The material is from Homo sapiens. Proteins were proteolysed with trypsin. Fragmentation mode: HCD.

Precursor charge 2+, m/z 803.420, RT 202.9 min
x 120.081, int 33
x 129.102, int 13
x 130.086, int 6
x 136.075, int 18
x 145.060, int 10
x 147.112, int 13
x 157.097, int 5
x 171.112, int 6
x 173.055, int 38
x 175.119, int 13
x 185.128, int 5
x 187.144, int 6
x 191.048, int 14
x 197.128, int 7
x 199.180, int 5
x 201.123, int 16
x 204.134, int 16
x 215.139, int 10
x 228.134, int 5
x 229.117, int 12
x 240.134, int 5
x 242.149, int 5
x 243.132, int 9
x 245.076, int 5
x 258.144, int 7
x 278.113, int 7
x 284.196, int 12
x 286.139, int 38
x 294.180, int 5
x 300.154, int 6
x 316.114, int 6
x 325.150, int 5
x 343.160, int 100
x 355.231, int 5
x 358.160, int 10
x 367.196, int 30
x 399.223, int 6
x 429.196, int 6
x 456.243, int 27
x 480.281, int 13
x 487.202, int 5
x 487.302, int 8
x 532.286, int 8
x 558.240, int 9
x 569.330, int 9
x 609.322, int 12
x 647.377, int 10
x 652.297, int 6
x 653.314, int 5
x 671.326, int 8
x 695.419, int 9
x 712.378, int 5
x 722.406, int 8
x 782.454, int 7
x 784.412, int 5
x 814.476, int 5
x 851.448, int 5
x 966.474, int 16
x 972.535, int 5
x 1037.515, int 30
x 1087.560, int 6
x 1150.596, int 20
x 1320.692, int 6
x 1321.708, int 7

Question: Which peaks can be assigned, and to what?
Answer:
| m/z | ion |
|---|---|
| 129.102 | y_1-H2O |
| 130.086 | y_1-NH3 |
| 136.075 | immonium Y |
| 145.060 | a_1 |
| 147.112 | y_1 |
| 171.112 | int IG |
| 173.055 | b_1 |
| 185.128 | int LA |
| 204.134 | y_2 |
| 215.139 | int EI-CO |
| 243.132 | int EI |
| 245.076 | int DE |
| 258.144 | a_2 |
| 284.196 | int IGL |
| 286.139 | b_2 |
| 300.154 | int LAD |
| 316.114 | int ADE |
| 325.150 | b_3-H2O |
| 343.160 | b_3 |
| 355.231 | int GLLA |
| 358.160 | int DEI |
| 367.196 | y_3 |
| 429.196 | int LADE |
| 456.243 | b_4 |
| 480.281 | y_4 |
| 487.202 | int DEIE |
| 569.330 | b_5 |
| 609.322 | y_5 |
| 722.406 | y_6 |
| 851.448 | y_7 |
| 966.474 | y_8 |
| 1037.515 | y_9 |
| 1150.596 | y_10 |
| 1320.692 | y_12 |

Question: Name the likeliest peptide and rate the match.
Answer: (carb)-EIGLLADEIEIYGK, firm

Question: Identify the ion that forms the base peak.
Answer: Ion: b_3. m/z: 343.160. Corresponds to the first 3 residues (EIG), charge 1+.

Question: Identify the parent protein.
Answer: Monofunctional C1-tetrahydrofolate synthase, mitochondrial (MTHFD1L, Q6UB35), residues 380 to 393.

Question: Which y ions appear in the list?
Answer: y1, y2, y3, y4, y5, y6, y7, y8, y9, y10 and y12.

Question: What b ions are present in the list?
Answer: b1, b2, b3, b4 and b5.